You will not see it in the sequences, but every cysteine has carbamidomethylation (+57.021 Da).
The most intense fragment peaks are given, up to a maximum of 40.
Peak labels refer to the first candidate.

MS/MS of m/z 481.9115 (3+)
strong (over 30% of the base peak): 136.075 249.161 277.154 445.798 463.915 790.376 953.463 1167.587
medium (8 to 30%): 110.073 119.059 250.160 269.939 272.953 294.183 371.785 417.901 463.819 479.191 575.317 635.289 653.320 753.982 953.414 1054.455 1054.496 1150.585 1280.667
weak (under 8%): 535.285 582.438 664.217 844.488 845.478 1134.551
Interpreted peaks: 294.18 y2 +FK; 653.32 y5 +TEE; 790.38 y6 +H; 1054.50 y8 +TY; 1167.59 y9 +L; 1280.67 y10 +L; 277.15 b2 +YL; 249.16 a2; 110.07 Imm-H; 136.08 Imm-Y
Top hit: YLLTYHTEEFK
Certainty: 0.99
Modified residues: none | Precursor error: +3.1 ppm | Matched intensity: 51% | Bond coverage: 6 of 10 | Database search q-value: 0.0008 | Residues whose order the peaks leave open: T4-Y5, T7-E9, F10-K11

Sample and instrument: Digested with trypsin.